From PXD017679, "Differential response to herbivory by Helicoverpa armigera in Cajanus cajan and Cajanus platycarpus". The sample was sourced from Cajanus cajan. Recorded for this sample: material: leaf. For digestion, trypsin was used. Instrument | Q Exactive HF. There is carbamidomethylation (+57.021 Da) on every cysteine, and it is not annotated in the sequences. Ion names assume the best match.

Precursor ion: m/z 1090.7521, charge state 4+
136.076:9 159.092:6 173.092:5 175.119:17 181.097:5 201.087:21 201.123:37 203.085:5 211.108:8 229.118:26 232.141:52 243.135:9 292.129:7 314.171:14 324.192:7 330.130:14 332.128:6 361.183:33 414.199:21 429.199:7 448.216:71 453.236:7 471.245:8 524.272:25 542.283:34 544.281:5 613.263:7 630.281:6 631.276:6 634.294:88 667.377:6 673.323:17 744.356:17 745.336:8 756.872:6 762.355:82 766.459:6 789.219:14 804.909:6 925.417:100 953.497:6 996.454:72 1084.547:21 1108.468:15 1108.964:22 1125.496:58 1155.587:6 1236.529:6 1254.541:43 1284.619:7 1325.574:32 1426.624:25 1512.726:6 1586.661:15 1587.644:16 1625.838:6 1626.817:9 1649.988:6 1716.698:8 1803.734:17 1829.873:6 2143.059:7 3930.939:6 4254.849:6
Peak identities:
136.076: imm. Y
159.092: imm. W
173.092: internal-TA
175.119: y1
181.097: y3++
201.087: internal-EA
201.123: a2
203.085: internal-AM
211.108: b2-H2O
229.118: b2
232.141: y2
243.135: internal-IE
292.129: internal-YQ
314.171: internal-IEA
324.192: b3-H2O
330.130: internal-AEE
332.128: internal-EAM
361.183: y3
414.199: internal-PTSQ
448.216: y4
453.236: b4-H2O
471.245: b4
524.272: b5-H2O
542.283: b5
634.294: y5
673.323: b6
744.356: b7
756.872: b14++
762.355: y6
804.909: b15-NH3++
925.417: y7
996.454: y8
1108.468: y19++
1108.964: y19++ 13C
1125.496: y9
1236.529: y10-H2O
1254.541: y10
1325.574: y11
1426.624: y12
1512.726: b14
1586.661: y13
Candidate: EVIEAMASNNDKPLIMALSNPTSQSECTAEEAYQWSEGR with an M+3 precursor, probability 0.95
PTMs: only the fixed ones
Molecular formula: C182H286N50O68S3
Share of listed intensity explained: 85%
Measured neutral mass: 4358.979 Da (M+3 peak)